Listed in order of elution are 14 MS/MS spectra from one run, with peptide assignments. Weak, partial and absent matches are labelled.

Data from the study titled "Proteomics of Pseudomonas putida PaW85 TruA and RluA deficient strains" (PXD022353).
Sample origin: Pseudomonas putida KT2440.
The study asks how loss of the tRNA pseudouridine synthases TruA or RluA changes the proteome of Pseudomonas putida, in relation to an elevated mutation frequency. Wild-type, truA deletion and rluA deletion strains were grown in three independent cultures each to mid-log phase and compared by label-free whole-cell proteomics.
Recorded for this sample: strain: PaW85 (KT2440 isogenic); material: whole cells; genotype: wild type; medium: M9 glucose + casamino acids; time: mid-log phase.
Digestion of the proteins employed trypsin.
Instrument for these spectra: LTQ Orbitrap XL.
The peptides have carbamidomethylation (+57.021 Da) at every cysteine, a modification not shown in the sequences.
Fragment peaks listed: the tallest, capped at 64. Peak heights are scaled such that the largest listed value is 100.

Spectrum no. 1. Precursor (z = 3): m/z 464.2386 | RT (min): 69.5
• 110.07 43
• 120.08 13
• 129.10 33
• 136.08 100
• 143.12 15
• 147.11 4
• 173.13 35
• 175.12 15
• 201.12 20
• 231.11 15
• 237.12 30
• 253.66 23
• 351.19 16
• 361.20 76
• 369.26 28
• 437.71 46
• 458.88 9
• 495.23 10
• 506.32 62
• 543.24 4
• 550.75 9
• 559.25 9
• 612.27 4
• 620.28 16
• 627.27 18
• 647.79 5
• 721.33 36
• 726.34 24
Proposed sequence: RLVHYTGSDWR via the M+1 peak - favoured, 70%; else RIVHYTGSDWR via the M+1 peak - outside chance, 25%
Explained peaks (best match): 175.12 (y1), 361.20 (y2), 620.28 (y5), 721.33 (y6), 369.26 (b3), 506.32 (b4), 253.66 (b4 2+), 110.07 (immonium H), 136.08 (immonium Y)

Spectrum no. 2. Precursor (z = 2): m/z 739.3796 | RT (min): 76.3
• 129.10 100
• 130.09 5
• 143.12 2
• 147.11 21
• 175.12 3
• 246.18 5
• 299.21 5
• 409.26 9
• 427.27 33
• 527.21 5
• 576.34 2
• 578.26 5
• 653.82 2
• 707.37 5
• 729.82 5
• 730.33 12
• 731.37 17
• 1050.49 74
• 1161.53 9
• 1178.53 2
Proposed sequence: AVKQPEFVAEACK via the M+1 peak - probable, 90%
Mods: only the fixed ones; Bonds covered: 5 of 12; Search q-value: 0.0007
Explained peaks: 147.11 (y1), 578.26 (y5), 1050.49 (y9), 653.82 (y11 2+), 299.21 (b3), 427.27 (b4), 129.10 (y1-H2O), 130.09 (y1-NH3), 1161.53 (y10-NH3), 409.26 (b4-H2O), 143.12 (a2)

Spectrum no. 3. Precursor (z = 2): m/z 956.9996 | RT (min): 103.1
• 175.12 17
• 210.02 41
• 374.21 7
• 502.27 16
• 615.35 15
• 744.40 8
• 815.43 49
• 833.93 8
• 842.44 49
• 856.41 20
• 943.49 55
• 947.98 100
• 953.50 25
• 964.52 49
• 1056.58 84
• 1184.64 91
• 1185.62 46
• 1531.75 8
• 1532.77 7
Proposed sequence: LDEQNKQLQAELQQAR via the M+1 peak - secure, 99%
Mods: none; Bonds covered: 11 of 15; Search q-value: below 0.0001
Explained peaks: 175.12 (y1), 374.21 (y3), 502.27 (y4), 615.35 (y5), 744.40 (y6), 815.43 (y7), 943.49 (y8), 1056.58 (y9), 1184.64 (y10), 842.44 (y14 2+), 856.41 (b7), 833.93 (b14 2+), 947.98 (prec-NH3 2+)

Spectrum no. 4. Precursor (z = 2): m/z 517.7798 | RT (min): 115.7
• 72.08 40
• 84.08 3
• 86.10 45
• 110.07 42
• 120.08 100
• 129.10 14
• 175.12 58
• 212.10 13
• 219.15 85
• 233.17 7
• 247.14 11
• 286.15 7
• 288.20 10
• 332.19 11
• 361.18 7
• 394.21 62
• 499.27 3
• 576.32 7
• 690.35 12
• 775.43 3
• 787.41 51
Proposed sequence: FVPNMLAGGK via the M+1 peak - probable, 85%
Mods: none; Bonds covered: 4 of 9; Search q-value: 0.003
Explained peaks: 332.19 (y4), 576.32 (y6), 690.35 (y7), 787.41 (y8), 394.21 (y8 2+), 247.14 (b2), 129.10 (y1-H2O), 219.15 (a2), 212.10 (int. PN), 72.08 (immonium V), 84.08 (immonium K-NH3), 86.10 (immonium L/I), 120.08 (immonium F)

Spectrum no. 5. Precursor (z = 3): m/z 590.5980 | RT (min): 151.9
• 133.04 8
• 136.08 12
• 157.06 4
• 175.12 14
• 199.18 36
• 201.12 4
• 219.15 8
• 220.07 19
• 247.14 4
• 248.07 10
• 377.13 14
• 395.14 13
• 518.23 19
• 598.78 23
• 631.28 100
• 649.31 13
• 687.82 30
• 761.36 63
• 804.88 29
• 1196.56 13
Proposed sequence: CSFLPEEREWMER via the M+1 peak - secure, 99%
Mods: only the fixed ones; Bonds covered: 6 of 12; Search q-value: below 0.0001
Explained peaks: 175.12 (y1), 518.23 (y7 2+), 631.28 (y9 2+), 687.82 (y10 2+), 761.36 (y11 2+), 804.88 (y12 2+), 248.07 (b2), 395.14 (b3), 377.13 (b3-H2O), 133.04 (a1), 220.07 (a2)

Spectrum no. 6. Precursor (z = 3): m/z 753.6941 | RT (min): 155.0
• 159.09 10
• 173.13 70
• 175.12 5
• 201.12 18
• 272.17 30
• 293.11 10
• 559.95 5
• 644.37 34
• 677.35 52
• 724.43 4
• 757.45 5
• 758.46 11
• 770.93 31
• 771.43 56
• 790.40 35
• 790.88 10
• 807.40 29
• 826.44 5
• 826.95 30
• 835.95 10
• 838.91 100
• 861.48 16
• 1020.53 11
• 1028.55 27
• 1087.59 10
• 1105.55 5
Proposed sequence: AFYEAPPQGFCEHPLLEPR via the M+1 peak - probable, 90%
Mods: only the fixed ones; Bonds covered: 6 of 18; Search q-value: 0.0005
Explained peaks: 175.12 (y1), 272.17 (y2), 724.43 (y6), 861.48 (y7), 790.40 (y13 2+), 838.91 (y14 2+)

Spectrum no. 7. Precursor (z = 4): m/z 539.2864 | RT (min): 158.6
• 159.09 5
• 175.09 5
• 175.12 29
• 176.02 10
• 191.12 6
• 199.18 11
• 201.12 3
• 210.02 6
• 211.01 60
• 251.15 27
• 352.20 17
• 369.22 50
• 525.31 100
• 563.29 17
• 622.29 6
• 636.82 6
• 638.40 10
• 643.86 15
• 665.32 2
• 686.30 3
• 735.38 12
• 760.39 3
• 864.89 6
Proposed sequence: LHQGDALKFDFNQLGVPPR via the M+2 peak - uncertain, 60%; else LHQGDALKFDFN(deam)QLGVPPR via the M+1 peak - outside chance, 30%; else LHQGDALKFDFNQ(deam)LGVPPR via the M+1 peak - outside chance, 5%
Explained peaks (best match): 175.12 (y1), 369.22 (y3), 525.31 (y5), 638.40 (y6), 251.15 (b2), 622.29 (b6), 735.38 (b7), 563.29 (b10 2+), 636.82 (b11 2+), 352.20 (y3-NH3)

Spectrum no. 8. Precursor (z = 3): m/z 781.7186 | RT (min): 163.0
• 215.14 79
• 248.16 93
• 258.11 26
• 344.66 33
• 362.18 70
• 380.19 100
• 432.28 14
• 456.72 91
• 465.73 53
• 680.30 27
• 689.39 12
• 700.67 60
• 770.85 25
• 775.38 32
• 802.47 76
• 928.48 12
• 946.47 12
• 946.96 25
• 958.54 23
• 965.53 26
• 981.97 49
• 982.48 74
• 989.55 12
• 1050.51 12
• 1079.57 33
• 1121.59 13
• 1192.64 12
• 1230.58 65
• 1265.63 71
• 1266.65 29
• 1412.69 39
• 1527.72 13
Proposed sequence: EIHAAGVHDFGENYLQEALTK via the M+1 peak - secure, 99%
Mods: none; Bonds covered: 12 of 20; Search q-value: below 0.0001
Explained peaks: 248.16 (y2), 432.28 (y4), 689.39 (y6), 802.47 (y7), 965.53 (y8), 1079.57 (y9), 1265.63 (y11), 1412.69 (y12), 1527.72 (y13), 946.47 (y17 2+), 981.97 (y18 2+), 1050.51 (y19 2+), 700.67 (y19 3+), 380.19 (b3), 465.73 (b9 2+), 770.85 (b14 2+), 362.18 (b3-H2O), 456.72 (b9-H2O 2+), 680.30 (b13-H2O 2+), 215.14 (a2), 775.38 (prec-H2O 3+), 258.11 (int. QE), 982.48 (y18 2+ iso1)

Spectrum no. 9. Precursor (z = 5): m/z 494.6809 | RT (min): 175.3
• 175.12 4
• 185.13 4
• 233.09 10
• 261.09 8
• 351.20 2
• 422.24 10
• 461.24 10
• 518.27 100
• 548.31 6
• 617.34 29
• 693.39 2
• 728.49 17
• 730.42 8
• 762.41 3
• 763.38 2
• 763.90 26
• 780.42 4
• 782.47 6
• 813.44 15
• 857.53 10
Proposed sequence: IALKDAGIDASKIDDVILVGGQTR via the M+1 peak - probable, 90%
Mods: none; Bonds covered: 9 of 23; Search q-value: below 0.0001
Explained peaks: 175.12 (y1), 461.24 (y4), 518.27 (y5), 617.34 (y6), 730.42 (y7), 185.13 (b2), 782.47 (b8), 763.90 (b15 2+), 813.44 (b16 2+)

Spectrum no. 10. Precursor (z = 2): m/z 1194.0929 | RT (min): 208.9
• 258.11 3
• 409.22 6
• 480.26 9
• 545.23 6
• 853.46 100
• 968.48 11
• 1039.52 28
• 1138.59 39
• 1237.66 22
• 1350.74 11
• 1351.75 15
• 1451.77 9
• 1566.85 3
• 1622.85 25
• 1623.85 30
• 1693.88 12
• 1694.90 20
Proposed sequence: AADAESFAGNTLVVADPYLAYAR via the M+2 peak - secure, 99%
Mods: none; Bonds covered: 11 of 22; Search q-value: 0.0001
Explained peaks: 409.22 (y3), 480.26 (y4), 853.46 (y7), 968.48 (y8), 1039.52 (y9), 1138.59 (y10), 1237.66 (y11), 1350.74 (y12), 1622.85 (y15), 1693.88 (y16), 258.11 (b3), 1351.75 (y12 iso1), 1623.85 (y15 iso1), 1694.90 (y16 iso1)

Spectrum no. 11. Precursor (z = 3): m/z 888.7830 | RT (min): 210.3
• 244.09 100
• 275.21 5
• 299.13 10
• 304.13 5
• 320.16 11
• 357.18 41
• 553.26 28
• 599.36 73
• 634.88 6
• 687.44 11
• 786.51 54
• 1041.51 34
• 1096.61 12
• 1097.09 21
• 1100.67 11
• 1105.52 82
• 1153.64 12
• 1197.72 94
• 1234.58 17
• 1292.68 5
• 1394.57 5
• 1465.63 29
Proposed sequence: ASYSMEFSKYAEAPSNIVEALVKK via the M+2 peak - probable, 90%
Mods: none; Bonds covered: 6 of 23; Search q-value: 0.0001
Explained peaks: 275.21 (y2), 687.44 (y6), 786.51 (y7), 1100.67 (y10), 1197.72 (y11), 599.36 (y11 2+), 634.88 (y12 2+), 1465.63 (b13), 304.13 (b3-H2O), 299.13 (int. PSN)

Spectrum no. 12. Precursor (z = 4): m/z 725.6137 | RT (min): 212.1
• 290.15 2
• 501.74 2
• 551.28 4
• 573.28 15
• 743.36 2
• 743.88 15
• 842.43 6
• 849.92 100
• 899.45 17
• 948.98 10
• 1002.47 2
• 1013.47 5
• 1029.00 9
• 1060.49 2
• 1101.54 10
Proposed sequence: MKVPTEGVCVVPDMLRGDVEIPWDR via the M+1 peak - uncertain, 45%; else MKVPSEGICVVPDMLRGDVEIPWDR via the M+1 peak - uncertain, 45%
Explained peaks (best match): 290.15 (y2), 573.28 (y4), 743.88 (y12 2+), 849.92 (y14 2+), 899.45 (y15 2+), 948.98 (y16 2+), 1029.00 (y17 2+), 842.43 (b8), 1002.47 (b9), 501.74 (b9 2+), 1101.54 (b10), 551.28 (b10 2+)

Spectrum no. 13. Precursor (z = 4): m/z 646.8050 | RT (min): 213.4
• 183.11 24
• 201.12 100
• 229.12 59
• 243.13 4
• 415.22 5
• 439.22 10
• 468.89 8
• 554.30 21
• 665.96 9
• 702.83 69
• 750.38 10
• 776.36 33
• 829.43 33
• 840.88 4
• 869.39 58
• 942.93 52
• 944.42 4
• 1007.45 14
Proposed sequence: EVLDLEFGEFPHMTFEEAMRR via the M+1 peak - probable, 90%
Mods: none; Bonds covered: 7 of 20; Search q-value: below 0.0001
Explained peaks: 702.83 (y11 2+), 468.89 (y11 3+), 776.36 (y12 2+), 840.88 (y13 2+), 869.39 (y14 2+), 942.93 (y15 2+), 1007.45 (y16 2+), 229.12 (b2), 439.22 (b4-H2O), 201.12 (a2), 243.13 (int. LE)

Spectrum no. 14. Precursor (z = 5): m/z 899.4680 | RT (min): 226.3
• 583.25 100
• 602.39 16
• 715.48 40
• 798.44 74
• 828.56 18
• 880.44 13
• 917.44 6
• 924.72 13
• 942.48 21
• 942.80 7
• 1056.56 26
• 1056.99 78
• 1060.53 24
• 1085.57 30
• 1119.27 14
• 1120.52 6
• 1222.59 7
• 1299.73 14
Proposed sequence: DNIKVEVPGDATSWCKPQVDLTITRPAWDNQELLAGLLTK via the M+1 peak - uncertain, 50%; else DNIKVEVPGDATSWCKPQVDLTITRPAWDN(deam)QELLAGLLTK - outside chance, 5%
Explained peaks (best match): 602.39 (y6), 715.48 (y7), 828.56 (y8), 798.44 (b7), 1222.59 (b12-NH3)